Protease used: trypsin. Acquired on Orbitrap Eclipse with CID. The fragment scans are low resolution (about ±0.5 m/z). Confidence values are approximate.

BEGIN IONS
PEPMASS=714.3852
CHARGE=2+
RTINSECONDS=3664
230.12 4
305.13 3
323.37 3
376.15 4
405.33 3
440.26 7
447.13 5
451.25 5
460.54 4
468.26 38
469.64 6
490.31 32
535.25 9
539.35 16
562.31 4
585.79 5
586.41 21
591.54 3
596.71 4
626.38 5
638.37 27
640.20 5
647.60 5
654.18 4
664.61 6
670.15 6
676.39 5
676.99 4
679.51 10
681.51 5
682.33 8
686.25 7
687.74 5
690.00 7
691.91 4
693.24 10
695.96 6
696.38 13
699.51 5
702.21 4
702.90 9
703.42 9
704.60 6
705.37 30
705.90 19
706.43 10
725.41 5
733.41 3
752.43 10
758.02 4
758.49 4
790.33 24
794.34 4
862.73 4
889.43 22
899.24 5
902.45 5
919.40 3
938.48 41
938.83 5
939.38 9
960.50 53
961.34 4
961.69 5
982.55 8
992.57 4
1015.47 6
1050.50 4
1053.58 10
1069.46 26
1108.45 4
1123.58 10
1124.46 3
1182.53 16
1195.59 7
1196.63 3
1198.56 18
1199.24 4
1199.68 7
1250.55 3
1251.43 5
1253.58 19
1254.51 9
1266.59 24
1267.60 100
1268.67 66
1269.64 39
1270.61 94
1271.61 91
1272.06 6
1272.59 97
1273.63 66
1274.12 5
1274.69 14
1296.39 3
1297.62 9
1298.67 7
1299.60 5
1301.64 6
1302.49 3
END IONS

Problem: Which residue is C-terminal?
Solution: R, that is, arginine.

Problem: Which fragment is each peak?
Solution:
mz,ion
490.31,y4
676.39,y6
790.33,y7
889.43,y8
960.50,y9
468.26,b1
539.35,b2
638.37,b3
752.43,b4
938.48,b6
1069.46,b7
1182.53,b8
1253.58,b9
440.26,a1
705.37,precursor-H2O²⁺
961.34,y9 isotope
1254.51,b9 isotope

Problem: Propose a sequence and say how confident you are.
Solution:
1) [+304.2071]-YAVNGEMLAR, confident

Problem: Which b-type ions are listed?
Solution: b1, b2, b3, b4, b6, b7, b8 and b9.